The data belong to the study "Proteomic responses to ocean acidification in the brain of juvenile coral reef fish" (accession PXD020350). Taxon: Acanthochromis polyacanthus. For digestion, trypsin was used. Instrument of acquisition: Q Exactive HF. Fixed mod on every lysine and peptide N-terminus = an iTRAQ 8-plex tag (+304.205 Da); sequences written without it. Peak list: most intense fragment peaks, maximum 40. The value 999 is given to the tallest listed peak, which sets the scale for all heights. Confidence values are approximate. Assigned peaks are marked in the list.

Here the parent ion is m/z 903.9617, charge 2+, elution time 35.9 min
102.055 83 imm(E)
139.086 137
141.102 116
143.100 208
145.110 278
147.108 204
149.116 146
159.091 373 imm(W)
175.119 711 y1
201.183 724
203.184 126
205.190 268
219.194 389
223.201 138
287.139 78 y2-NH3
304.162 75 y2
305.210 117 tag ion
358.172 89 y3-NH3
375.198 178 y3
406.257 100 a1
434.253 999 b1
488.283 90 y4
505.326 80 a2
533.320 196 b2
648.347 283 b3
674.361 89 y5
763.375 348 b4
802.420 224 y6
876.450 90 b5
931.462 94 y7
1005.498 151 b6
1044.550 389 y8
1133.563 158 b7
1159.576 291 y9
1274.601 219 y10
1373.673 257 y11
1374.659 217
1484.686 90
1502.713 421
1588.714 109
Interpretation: EVDDLEQWIAER
Conf.: 0.99
Molecular formula: C72[13C]7H123N20[15N]O27
Monoisotopic mass: 1805.9102 Da
Mass error: -0.8 ppm
Backbone bonds with an ion: 11 of 11
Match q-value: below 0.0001